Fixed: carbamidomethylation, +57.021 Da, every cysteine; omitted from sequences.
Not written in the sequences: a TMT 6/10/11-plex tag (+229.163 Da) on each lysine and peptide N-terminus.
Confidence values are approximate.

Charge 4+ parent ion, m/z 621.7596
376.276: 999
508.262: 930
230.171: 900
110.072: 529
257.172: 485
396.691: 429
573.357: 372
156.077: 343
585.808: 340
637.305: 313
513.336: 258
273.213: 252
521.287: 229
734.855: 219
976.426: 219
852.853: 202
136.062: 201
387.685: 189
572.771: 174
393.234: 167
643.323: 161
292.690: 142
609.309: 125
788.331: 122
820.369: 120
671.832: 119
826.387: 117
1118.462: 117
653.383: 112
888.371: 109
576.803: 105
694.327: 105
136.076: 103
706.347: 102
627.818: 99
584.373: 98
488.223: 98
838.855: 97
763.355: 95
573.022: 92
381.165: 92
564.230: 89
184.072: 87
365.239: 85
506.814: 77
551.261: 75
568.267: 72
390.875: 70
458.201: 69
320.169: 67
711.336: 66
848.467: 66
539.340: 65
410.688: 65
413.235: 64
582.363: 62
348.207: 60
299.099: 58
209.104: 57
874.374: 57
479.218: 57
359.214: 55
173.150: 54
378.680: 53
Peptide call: YDEGS(ph)GGS(ph)GDEGRDEAHK (0.99)
Formula: C89[13C]8H150N26[15N]2O44P2 | Theoretical neutral mass: 2483.0045 Da | Cleavages seen: 11 of 17 | From protein: ATP-dependent DNA helicase Q5 (Recql5, Q8VID5) | Location: 485-502 | Taxon: Mus musculus | Precursor neutral mass: 2483.009 Da | Order not fixed by the main ion series: S5-S8, G12-E15
Peaks accounted for: immonium H at 110.07 | immonium Y at 136.08 | internal-AH at 209.10 | whole tag at 230.17 | y(2)^2 at 257.17 | y(3)^2 at 292.69 | y(4)-H2O^2 at 348.21 | a(1) at 365.24 | y(1) at 376.28 | y(8)^3 at 390.88 | b(1) at 393.23 | internal-DEGR at 458.20 | b(2) at 508.26 | y(2) at 513.34 | y(7)^2 at 521.29 | y(8)-H2O^2 at 576.80 | y(3) at 584.37 | y(8)^2 at 585.81 | a(3) at 609.31 | b(3) at 637.31 | y(9)^2 at 643.32 | y(10)^2 at 671.83 | b(4) at 694.33 | y(11)-H3PO4^2 at 706.35 | y(12)-H3PO4^2 at 734.86 | b(5)-H3PO4 at 763.36 | b(6)-H3PO4 at 820.37

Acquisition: The sample material stems from Mus musculus.